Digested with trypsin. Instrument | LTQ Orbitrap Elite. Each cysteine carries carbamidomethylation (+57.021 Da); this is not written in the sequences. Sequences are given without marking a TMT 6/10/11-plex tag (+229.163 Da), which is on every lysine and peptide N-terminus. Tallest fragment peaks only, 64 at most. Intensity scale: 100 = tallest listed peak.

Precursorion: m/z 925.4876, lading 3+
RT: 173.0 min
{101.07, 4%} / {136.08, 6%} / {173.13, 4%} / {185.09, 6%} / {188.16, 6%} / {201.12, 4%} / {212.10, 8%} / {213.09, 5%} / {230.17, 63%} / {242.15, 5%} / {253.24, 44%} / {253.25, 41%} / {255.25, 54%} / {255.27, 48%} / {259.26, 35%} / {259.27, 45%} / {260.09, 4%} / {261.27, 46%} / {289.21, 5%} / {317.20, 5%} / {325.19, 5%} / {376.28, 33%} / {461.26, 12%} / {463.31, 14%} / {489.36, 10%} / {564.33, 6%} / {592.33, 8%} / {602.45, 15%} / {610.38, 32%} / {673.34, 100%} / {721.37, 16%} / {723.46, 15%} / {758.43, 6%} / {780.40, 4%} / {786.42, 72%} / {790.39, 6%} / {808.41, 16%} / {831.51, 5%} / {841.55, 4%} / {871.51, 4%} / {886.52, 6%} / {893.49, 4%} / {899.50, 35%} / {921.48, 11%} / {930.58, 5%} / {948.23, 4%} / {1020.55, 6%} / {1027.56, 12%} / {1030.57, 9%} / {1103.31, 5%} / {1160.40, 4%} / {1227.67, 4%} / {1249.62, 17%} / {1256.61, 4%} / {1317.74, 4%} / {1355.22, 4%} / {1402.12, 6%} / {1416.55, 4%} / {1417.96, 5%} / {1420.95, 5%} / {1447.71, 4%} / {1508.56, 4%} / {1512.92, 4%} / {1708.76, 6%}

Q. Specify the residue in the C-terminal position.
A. Lysine (K).

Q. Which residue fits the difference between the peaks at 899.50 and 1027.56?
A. Peak-to-peak difference 128.06; matches glutamine (Q), residue mass 128.06.

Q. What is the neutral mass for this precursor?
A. (m/z − 1.00728) × 3 = 2773.441 Da.

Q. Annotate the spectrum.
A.
- 673.34: b_5+
- 786.42: b_6+
- 230.17: cleaved tag
- 899.50: b_7+
- 376.28: y_1+
- 610.38: y_3+
- 723.46: y_4+
- 463.31: y_2+
- 1027.56: b_8+
- 461.26: b_3+
- 1030.57: y_7+
- 886.52: y_5+
- 136.08: Y immonium
- 758.43: a_6+
- 317.20: b_1+
- 289.21: a_1+
- 871.51: a_7+
- 1227.67: b_10+
- 101.07: Q immonium
- 260.09: int. DGS

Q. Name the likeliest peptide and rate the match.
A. SGSPDILQTVTTAEDGSYIFSK - 0.99
Likely co-fragmented peptide: SQFESIVNDLIK, charge 2, m/z 926.04; its peaks: y_2+ 489.36, b_3+ 592.33, y_3+ 602.45, b_4+ 721.37, b_5+ 808.41, y_5+ 831.51, b_6+ 921.48, y_6+ 930.58, b_7+ 1020.55, b_9+ 1249.62